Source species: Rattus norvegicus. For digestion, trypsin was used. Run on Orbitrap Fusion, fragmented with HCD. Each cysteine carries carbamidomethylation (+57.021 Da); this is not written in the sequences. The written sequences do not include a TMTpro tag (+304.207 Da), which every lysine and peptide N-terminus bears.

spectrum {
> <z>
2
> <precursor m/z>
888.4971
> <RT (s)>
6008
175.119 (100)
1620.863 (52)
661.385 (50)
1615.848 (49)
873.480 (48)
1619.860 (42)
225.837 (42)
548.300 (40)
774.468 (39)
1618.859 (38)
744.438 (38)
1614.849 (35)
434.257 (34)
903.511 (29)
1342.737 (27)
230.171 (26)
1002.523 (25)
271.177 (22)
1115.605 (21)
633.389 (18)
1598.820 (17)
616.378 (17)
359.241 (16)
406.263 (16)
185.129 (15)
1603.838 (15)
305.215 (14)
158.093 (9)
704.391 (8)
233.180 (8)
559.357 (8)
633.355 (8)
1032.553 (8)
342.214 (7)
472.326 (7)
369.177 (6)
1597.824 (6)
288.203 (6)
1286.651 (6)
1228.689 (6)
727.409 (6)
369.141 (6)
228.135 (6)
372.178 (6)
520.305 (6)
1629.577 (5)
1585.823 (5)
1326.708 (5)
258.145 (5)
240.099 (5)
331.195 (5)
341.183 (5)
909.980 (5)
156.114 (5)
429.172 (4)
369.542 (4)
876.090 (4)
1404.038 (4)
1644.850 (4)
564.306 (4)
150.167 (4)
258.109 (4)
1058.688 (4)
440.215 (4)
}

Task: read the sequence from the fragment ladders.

A neutral mass of 1774.980 Da follows from the precursor at m/z 888.4971 with charge 2+.

y ladder (C-terminus first), start = water + proton (19.018):
y1 175.119: +156.101 = R
y2 288.203: +113.084 = L/I
y3 359.241: +71.038 = A
y4 472.326: +113.085 = L/I
y5 559.357: +87.031 = S
y6 616.378: +57.021 = G
y7 744.438: +128.060 = Q
y8 873.480: +129.042 = E
y9 1002.523: +129.043 = E
y10 1115.605: +113.082 = L/I
y11 1228.689: +113.084 = L/I
y12 1342.737: +114.048 = N
From: last y ion; to: whole peptide (MH+); difference: 433.25 = E with the terminal +304.21

b series | from N-terminus | start H+ (1.007):
b1 434.257: +433.250 = E with the terminal +304.21
b2 548.300: +114.043 = N
b3 661.385: +113.085 = L/I
b4 774.468: +113.083 = L/I
b5 903.511: +129.043 = E
b6 1032.553: +129.042 = E

Result: ENLLEEQGSIALR, 1774.975 Da (calculated). The mass differences alone cannot distinguish L from I.

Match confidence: very high, 99%
Fragment ions:
  158.093 y1-NH3
  175.119 y1
  185.129 int IA
  228.135 int NL
  240.099 int EQ-H2O
  258.109 int EQ
  258.145 int GSI
  271.177 y2-NH3
  288.203 y2
  305.215 cleaved tag
  342.214 y3-NH3
  359.241 y3
  372.178 int LEE
  406.263 a1
  434.257 b1
  472.326 y4
  520.305 a2
  548.300 b2
  559.357 y5
  616.378 y6
  633.389 a3
  661.385 b3
  727.409 y7-NH3
  744.438 y7
  774.468 b4
  873.480 y8
  903.511 b5
  1002.523 y9
  1032.553 b6
  1115.605 y10
  1228.689 y11
  1286.651 b9-H2O
  1342.737 y12